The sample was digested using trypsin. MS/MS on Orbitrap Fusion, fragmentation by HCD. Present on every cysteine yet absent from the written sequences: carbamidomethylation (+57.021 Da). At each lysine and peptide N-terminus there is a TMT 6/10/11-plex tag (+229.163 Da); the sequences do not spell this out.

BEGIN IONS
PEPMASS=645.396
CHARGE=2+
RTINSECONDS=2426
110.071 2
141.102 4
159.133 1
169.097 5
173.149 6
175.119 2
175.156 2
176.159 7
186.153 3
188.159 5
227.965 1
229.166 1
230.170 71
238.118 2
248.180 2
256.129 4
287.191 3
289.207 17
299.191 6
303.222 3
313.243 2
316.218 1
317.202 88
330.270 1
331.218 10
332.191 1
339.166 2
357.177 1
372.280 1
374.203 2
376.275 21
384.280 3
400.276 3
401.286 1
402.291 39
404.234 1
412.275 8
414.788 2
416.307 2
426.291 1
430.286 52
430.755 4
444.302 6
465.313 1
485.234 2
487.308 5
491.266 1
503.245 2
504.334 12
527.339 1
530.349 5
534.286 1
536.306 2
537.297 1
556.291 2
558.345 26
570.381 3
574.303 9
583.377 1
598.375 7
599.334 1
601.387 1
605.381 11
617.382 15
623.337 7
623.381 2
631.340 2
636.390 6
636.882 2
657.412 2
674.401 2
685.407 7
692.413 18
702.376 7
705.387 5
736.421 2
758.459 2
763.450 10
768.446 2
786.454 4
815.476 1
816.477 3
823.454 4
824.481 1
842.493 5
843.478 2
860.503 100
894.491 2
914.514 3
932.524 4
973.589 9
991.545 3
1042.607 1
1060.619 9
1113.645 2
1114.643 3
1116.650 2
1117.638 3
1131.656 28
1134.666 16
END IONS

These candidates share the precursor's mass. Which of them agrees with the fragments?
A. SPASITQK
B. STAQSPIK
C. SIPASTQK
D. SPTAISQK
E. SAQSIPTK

Answer C: SIPASTQK. b and y ions with a match: 8 for A, 4 for B, 15 for C, 6 for D and 4 for E.

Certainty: confident, 99%
Fragment assignments: 376.275: y1 | 504.334: y2 | 605.381: y3 | 692.413: y4 | 763.450: y5 | 860.503: y6 | 430.755: y6(2+) | 973.589: y7 | 317.202: b1 | 430.286: b2 | 527.339: b3 | 598.375: b4 | 685.407: b5 | 786.454: b6 | 914.514: b7 | 487.308: y2-NH3 | 674.401: y4-H2O | 842.493: y6-H2O | 843.478: y6-NH3 | 412.275: b2-H2O | 768.446: b6-H2O | 289.207: a1 | 402.291: a2 | 570.381: a4 | 657.412: a5 | 758.459: a6 | 636.390: precursor-H2O(2+) | 636.882: precursor-NH3(2+) | 141.102: internal PA-CO | 169.097: internal PA | 238.118: internal PAS-H2O | 256.129: internal PAS | 357.177: internal PAST | 485.234: internal PASTQ | 230.170: intact tag